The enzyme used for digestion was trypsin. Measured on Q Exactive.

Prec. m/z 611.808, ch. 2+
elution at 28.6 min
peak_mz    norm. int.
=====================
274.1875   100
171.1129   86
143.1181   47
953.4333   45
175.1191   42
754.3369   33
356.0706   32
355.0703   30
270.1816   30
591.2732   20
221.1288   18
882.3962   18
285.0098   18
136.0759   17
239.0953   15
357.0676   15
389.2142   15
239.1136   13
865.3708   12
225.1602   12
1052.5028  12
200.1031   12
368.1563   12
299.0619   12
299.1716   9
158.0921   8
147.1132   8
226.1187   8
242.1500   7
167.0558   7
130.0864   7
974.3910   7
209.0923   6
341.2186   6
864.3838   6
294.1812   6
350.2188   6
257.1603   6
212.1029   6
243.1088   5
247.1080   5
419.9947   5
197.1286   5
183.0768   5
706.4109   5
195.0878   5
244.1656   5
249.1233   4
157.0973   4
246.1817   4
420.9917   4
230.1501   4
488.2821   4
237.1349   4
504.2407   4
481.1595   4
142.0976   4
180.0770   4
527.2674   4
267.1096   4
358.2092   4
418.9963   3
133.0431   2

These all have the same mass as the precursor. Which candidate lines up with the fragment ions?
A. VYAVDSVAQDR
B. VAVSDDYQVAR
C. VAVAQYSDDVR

C. Ion matches (b and y): 1 for A, 5 for B and 12 for C.

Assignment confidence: confident
Explained peaks: 274.1875 -> y2+, 171.1129 -> b2+, 143.1181 -> a2+, 953.4333 -> y8+, 175.1191 -> y1+, 754.3369 -> y6+, 270.1816 -> b3+, 591.2732 -> y5+, 882.3962 -> y7+, 136.0759 -> imm(Y), 389.2142 -> y3+, 865.3708 -> y7-NH3+, 1052.5028 -> y9+, 200.1031 -> internal AQ, 299.1716 -> internal VAQ, 158.0921 -> y1-NH3+, 242.1500 -> internal AVA, 341.2186 -> b4+, 864.3838 -> y7-H2O+, 257.1603 -> y2-NH3+, 504.2407 -> y4+, 481.1595 -> internal YSDD